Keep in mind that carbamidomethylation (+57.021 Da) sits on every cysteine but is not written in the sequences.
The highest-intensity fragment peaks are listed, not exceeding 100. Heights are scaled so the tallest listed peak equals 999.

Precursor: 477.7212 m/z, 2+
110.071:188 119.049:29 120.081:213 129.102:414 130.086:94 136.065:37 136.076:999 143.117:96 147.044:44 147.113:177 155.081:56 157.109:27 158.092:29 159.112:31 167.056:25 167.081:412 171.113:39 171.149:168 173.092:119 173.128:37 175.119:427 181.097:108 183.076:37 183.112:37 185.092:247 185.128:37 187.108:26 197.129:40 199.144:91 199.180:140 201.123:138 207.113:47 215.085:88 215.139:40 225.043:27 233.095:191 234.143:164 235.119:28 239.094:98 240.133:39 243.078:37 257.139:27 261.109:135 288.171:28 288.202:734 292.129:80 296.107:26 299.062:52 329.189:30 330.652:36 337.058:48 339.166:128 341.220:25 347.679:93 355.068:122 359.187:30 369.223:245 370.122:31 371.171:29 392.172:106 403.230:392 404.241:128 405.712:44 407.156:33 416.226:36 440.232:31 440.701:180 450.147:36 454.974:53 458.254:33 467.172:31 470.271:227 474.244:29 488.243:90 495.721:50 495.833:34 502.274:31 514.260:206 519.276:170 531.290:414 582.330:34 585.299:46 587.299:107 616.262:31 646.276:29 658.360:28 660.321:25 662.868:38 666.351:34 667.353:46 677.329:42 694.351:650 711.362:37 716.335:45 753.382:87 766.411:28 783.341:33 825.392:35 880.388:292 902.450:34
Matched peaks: 175.119 is y1, 288.202 is y2, 403.230 is y3, 531.290 is y4, 694.351 is y5, 347.679 is y5++, 825.392 is y6, 157.109 is y1-H2O, 158.092 is y1-NH3, 514.260 is y4-NH3, 257.139 is y4-H2O++, 677.329 is y5-NH3, 339.166 is y5-NH3++, 243.078 is b2-H2O, 233.095 is a2, 407.156 is int YQD, 136.076 is immonium Y
Suggested sequence: EMYQDLR (very strong)
Modifications: none | Elemental formula: C40H63N11O14S | Precursor error: +0.2 ppm | Protein's organism: Homo sapiens | Measured neutral mass: 953.428 Da

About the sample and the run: The biological material was derived from Homo sapiens. Protein digestion was performed with trypsin. Fragmentation technique: HCD.